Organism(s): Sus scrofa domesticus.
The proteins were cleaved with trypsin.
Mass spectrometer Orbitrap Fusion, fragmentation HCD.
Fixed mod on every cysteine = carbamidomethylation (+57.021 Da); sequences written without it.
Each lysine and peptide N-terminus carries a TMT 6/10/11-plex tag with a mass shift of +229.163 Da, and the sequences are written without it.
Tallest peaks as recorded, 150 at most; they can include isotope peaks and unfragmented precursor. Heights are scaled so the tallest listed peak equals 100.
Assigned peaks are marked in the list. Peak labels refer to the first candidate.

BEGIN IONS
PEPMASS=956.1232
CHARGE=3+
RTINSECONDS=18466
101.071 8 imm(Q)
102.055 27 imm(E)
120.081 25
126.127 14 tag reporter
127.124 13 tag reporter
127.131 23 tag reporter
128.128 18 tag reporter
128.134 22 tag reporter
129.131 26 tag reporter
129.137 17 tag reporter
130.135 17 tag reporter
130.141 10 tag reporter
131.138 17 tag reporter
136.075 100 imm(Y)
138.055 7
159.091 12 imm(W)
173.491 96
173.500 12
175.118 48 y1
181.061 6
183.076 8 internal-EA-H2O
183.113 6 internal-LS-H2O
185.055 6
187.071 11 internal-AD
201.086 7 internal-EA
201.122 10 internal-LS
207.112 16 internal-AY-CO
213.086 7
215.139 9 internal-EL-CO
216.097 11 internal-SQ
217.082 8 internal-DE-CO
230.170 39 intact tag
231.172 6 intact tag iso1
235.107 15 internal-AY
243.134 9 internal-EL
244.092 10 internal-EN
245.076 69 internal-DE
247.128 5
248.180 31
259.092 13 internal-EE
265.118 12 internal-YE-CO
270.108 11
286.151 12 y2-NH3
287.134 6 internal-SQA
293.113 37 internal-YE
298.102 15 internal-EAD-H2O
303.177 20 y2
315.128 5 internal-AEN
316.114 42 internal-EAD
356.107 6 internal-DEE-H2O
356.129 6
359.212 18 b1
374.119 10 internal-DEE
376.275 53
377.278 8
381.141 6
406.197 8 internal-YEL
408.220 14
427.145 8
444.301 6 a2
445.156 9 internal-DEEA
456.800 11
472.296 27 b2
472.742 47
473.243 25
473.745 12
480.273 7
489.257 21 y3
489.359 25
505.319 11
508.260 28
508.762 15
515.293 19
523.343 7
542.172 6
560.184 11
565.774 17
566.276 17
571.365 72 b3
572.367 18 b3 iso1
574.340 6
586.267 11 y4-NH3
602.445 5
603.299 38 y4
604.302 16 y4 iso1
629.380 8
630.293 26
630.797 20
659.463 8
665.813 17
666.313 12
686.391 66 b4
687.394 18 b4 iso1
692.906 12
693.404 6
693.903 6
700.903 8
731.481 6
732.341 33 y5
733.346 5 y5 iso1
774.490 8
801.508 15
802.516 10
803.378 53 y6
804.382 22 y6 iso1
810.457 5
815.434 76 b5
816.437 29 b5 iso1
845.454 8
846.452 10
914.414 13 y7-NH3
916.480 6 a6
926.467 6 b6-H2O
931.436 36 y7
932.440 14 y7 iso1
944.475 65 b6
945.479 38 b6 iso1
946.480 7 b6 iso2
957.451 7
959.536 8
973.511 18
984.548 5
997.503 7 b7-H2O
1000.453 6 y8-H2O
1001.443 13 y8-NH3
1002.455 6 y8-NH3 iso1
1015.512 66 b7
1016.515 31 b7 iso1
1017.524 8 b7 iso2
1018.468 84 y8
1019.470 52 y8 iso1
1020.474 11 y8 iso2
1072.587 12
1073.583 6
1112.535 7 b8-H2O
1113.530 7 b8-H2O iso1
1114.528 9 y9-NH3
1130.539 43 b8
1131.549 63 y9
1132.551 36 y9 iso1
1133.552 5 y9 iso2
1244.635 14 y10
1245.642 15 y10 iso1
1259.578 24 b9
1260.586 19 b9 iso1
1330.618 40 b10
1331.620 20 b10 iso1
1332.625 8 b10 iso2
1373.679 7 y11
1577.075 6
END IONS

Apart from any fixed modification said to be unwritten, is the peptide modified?
No modification to report.

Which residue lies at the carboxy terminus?
It is arginine (R).

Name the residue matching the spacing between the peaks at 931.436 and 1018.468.
The spacing comes out at 87.032. That corresponds to serine (S), residue mass 87.032.

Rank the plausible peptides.
ELVDEEADEAYELLSQAENWQR
Reliability: 99%

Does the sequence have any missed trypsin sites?
Missed sites: 0.